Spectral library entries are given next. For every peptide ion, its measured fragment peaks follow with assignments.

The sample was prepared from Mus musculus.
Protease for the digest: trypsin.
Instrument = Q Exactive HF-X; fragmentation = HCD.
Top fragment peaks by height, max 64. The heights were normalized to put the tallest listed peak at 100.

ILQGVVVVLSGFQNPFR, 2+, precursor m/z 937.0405
101.0714	37	imm(Q)
104.0530	21	?
110.0716	43	?
120.0813	79	imm(F)
129.1028	62	?
130.0654	23	?
136.0760	70	?
136.0858	12	?
147.1130	25	?
155.0807	13	?
159.0912	31	?
169.1339	13	?
175.1191	33	y1
197.1303	20	?
199.1800	36	a2
200.1395	15	?
201.1232	31	int. LS
202.0816	30	?
223.1084	25	?
226.1193	24	?
227.1040	12	?
227.1756	38	b2
228.1368	22	?
229.1190	18	?
240.1335	17	int. LSG-H2O
242.1502	33	int. LQ
256.1648	15	int. GVV
258.1464	14	int. LSG
285.1571	19	int. QGV
288.2029	36	?
303.9192	100	?
315.1688	18	?
355.2311	22	b3
398.2387	26	int. LQGV
412.2578	20	b4
419.2396	30	y3
511.3244	21	b5
610.3944	31	b6
764.3762	15	?
808.4001	30	y6
823.3845	15	?
865.4252	44	y7
875.4334	25	?
875.6706	21	?
920.4207	17	?
952.4716	83	y8
953.4583	34	?
980.4772	25	?
1052.5260	23	?
1065.5435	67	y9
1147.5739	17	y10-NH3
1164.6121	65	y10
1173.6011	16	?
1206.6064	21	?
1263.6636	69	y11
1321.6444	18	?
1362.7518	77	y12
1363.7356	54	?
1518.8405	18	y14
Confidence in the match: 99%